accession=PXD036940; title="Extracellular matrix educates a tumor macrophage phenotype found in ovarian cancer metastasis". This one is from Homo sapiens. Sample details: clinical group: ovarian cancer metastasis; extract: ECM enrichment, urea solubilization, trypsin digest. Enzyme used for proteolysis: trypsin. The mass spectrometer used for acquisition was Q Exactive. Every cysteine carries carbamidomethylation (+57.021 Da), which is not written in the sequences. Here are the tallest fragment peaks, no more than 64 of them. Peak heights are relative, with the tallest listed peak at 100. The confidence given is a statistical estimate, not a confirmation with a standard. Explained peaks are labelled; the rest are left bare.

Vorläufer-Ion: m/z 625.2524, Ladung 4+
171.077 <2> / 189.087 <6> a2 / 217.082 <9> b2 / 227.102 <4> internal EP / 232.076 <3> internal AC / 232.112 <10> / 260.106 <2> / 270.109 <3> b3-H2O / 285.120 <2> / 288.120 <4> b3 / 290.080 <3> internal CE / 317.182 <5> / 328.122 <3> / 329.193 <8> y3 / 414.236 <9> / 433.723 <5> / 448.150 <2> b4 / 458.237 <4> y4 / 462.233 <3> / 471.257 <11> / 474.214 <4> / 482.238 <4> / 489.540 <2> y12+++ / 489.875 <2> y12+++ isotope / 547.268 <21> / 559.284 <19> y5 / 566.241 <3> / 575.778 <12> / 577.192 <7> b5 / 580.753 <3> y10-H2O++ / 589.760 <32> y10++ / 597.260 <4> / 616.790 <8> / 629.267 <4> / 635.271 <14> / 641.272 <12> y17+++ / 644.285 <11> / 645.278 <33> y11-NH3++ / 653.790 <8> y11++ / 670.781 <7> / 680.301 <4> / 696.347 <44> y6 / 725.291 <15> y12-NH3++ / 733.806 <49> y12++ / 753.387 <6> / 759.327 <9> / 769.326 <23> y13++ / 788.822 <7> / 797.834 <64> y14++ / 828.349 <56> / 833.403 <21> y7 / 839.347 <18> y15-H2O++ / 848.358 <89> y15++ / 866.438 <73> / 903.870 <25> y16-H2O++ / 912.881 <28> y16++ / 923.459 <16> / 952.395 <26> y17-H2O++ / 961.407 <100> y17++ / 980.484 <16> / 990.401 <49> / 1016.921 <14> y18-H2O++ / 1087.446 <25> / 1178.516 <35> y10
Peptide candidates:
1. SEACEPETGACQGCQHHTEGPR, almost certain, 99%
Mods: only the fixed ones
Molecular formula: C96H148N34O39S3
Monoisotopic mass: 2496.9805 Da
Share of listed intensity explained: 64%
Source protein: Basement membrane-specific heparan sulfate proteoglycan core protein (HSPG2, P98160)
Position in protein: 1165-1186
Termini: one end was not made by the enzyme
Residues whose order the peaks leave open: S1-E2, G13-Q15, G20-R22